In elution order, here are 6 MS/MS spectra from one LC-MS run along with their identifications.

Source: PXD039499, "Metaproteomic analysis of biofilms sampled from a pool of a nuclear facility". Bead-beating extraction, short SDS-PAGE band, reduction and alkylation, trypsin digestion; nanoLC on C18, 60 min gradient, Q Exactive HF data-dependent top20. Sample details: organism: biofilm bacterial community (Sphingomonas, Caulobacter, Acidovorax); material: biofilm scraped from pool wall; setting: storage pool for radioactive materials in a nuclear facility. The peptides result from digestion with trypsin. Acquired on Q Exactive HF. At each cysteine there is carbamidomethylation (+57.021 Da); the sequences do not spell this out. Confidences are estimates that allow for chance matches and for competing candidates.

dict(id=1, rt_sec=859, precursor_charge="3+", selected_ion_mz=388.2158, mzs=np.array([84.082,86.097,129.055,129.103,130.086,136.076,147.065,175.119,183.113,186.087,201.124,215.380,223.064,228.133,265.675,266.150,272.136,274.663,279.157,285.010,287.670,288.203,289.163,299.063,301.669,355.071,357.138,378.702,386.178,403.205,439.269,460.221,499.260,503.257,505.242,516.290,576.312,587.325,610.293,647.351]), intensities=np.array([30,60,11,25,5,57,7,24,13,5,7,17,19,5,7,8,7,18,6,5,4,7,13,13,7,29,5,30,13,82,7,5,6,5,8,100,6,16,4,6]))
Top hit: VKANYALNNR - 0.99
Formula: C50H83N17O15
Calculated mass: 1161.6255 Da
Fragment annotation:
- 175.119: y1
- 289.163: y2
- 403.205: y3
- 516.290: y4
- 587.325: y5
- 576.312: b5
- 647.351: b6
- 272.136: y2-NH3
- 386.178: y3-NH3
- 499.260: y4-NH3
- 186.087: int AN
- 228.133: int LN
- 84.082: imm. K-NH3
- 86.097: imm. L/I
- 136.076: imm. Y

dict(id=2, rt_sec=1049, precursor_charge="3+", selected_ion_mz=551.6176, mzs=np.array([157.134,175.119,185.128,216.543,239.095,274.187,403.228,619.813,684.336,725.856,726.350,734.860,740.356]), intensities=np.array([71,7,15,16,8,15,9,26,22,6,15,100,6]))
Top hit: AITEGLRQEHDEVR - 0.90
Formula: C68H113N23O25
Calculated mass: 1651.8278 Da
Fragment annotation:
- 175.119: y1
- 274.187: y2
- 403.228: y3
- 619.813: y10(2+)
- 684.336: y11(2+)
- 734.860: y12(2+)
- 185.128: b2
- 725.856: y12-H2O(2+)
- 726.350: y12-NH3(2+)
- 157.134: a2

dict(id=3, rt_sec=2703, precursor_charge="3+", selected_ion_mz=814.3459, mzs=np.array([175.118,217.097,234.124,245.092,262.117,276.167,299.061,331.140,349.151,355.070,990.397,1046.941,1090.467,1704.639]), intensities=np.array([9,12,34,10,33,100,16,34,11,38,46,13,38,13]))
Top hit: NFSIGMEYMYHQYRDDDTR - 0.90
Formula: C105H149N29O35S2
Calculated mass: 2440.0212 Da
Fragment annotation:
- 175.118: y1
- 276.167: y2
- 990.397: y15(2+)
- 1046.941: y16(2+)
- 1090.467: y17(2+)
- 262.117: b2
- 349.151: b3
- 245.092: b2-NH3
- 331.140: b3-H2O
- 234.124: a2

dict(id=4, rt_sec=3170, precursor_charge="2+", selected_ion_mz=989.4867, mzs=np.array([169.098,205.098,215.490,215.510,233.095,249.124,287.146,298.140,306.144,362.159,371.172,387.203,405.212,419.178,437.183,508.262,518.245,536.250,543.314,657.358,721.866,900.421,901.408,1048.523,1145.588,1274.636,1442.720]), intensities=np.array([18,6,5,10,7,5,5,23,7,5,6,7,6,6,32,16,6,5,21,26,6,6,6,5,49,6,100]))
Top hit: MTFGVPAEPYEVNPAVEK - 0.90
Formula: C90H136N20O28S
Calculated mass: 1976.9554 Da
Fragment annotation:
- 543.314: y5
- 657.358: y6
- 1048.523: y9
- 1145.588: y10
- 1274.636: y11
- 1442.720: y13
- 721.866: y13(2+)
- 233.095: b2
- 437.183: b4
- 536.250: b5
- 362.159: b3-H2O
- 419.178: b4-H2O
- 518.245: b5-H2O
- 205.098: a2
- 508.262: a5
- 169.098: int PA
- 249.124: int TF
- 298.140: int PAE
- 306.144: int TFG
- 405.212: int TFGV

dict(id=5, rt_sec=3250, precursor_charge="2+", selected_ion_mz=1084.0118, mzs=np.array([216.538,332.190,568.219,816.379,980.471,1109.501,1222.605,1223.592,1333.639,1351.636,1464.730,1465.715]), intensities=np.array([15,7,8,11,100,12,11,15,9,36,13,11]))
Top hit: VSGTDGWIELEPATSYEGQK - 0.90
Formula: C95H143N23O35
Calculated mass: 2166.0117 Da
Fragment annotation:
- 332.190: y3
- 980.471: y9
- 1109.501: y10
- 1222.605: y11
- 1351.636: y12
- 1464.730: y13
- 816.379: b8
- 1333.639: y12-H2O

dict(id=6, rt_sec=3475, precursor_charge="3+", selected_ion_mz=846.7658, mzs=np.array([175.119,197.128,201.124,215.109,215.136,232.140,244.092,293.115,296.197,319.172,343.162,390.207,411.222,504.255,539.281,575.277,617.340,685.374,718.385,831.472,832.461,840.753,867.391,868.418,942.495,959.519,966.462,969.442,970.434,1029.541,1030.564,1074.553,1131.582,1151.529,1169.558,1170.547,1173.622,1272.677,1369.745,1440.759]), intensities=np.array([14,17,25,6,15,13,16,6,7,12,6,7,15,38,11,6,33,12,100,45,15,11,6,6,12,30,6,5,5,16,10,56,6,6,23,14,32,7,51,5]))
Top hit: TVSSAFYEVNAPVVDQLTLNASGR - 0.99
Formula: C111H176N30O38
Calculated mass: 2537.2762 Da
Fragment annotation:
- 175.119: y1
- 232.140: y2
- 319.172: y3
- 390.207: y4
- 504.255: y5
- 617.340: y6
- 718.385: y7
- 831.472: y8
- 959.519: y9
- 1074.553: y10
- 1173.622: y11
- 1272.677: y12
- 1369.745: y13
- 685.374: y13(2+)
- 1440.759: y14
- 201.124: b2
- 1169.558: b11
- 942.495: y9-NH3
- 575.277: b6-H2O
- 867.391: b8-H2O
- 966.462: b9-H2O
- 1151.529: b11-H2O
- 840.753: prec-H2O(3+)
- 197.128: int PV
- 244.092: int DQ
- 293.115: int YE
- 296.197: int PVV
- 343.162: int EVN
- 411.222: int PVVD
- 539.281: int PVVDQ